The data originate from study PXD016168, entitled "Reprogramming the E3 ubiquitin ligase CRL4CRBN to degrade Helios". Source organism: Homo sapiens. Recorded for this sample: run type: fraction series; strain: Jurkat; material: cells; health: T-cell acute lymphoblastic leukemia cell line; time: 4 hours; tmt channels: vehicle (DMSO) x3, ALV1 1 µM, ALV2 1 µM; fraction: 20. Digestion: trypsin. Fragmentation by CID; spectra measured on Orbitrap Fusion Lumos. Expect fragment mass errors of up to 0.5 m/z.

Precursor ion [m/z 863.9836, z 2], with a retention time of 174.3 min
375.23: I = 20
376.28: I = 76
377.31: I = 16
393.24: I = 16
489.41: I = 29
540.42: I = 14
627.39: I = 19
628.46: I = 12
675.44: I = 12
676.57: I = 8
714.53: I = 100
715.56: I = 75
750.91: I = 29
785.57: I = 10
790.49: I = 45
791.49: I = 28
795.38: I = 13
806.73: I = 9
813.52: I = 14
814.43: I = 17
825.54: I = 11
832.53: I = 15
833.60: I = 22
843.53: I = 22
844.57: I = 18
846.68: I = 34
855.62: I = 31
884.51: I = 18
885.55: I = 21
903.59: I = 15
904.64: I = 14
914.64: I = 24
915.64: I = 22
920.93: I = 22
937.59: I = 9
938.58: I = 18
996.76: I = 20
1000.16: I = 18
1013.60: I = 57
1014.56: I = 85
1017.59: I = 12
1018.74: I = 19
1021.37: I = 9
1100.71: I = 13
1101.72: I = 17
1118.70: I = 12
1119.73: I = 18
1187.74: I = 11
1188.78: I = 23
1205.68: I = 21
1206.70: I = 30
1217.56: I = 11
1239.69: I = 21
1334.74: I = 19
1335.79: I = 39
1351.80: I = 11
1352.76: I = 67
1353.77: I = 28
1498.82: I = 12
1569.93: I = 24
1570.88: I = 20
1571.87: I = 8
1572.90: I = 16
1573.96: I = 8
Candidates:
1) [TMT6plex]-YFSWAEPQLK[TMT6plex] (prob. 0.99)
Modified residues: a TMT 6/10/11-plex tag on the N-terminus and a TMT 6/10/11-plex tag on K10
Chemical formula: C78[13C]8H125N15[15N]2O20
Calculated mass: 1725.9496 Da
Bond coverage: 8 of 9
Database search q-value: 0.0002
Organism: Homo sapiens
Neutral mass: 1725.953 Da
Residues the ladder does not order: P7-Q8
Peak annotations:
375.23: I = 20 ?
376.28: I = 76 y1
377.31: I = 16 y1 isotope
393.24: I = 16 b1
489.41: I = 29 y2
540.42: I = 14 b2
627.39: I = 19 b3
628.46: I = 12 ?
675.44: I = 12 ?
676.57: I = 8 ?
714.53: I = 100 y4
715.56: I = 75 ?
750.91: I = 29 ?
785.57: I = 10 ?
790.49: I = 45 ?
791.49: I = 28 ?
795.38: I = 13 b4-18
806.73: I = 9 ?
813.52: I = 14 b4
814.43: I = 17 ?
825.54: I = 11 y5-18
832.53: I = 15 ?
833.60: I = 22 ?
843.53: I = 22 y5
844.57: I = 18 ?
846.68: I = 34 ?
855.62: I = 31 ?
884.51: I = 18 b5
885.55: I = 21 ?
903.59: I = 15 ?
904.64: I = 14 ?
914.64: I = 24 y6
915.64: I = 22 ?
920.93: I = 22 ?
937.59: I = 9 ?
938.58: I = 18 ?
996.76: I = 20 ?
1000.16: I = 18 ?
1013.60: I = 57 b6
1014.56: I = 85 ?
1017.59: I = 12 ?
1018.74: I = 19 ?
1021.37: I = 9 ?
1100.71: I = 13 y7
1101.72: I = 17 ?
1118.70: I = 12 ?
1119.73: I = 18 ?
1187.74: I = 11 y8
1188.78: I = 23 ?
1205.68: I = 21 ?
1206.70: I = 30 ?
1217.56: I = 11 ?
1239.69: I = 21 ?
1334.74: I = 19 y9
1335.79: I = 39 ?
1351.80: I = 11 b9
1352.76: I = 67 ?
1353.77: I = 28 ?
1498.82: I = 12 ?
1569.93: I = 24 ?
1570.88: I = 20 ?
1571.87: I = 8 ?
1572.90: I = 16 ?
1573.96: I = 8 ?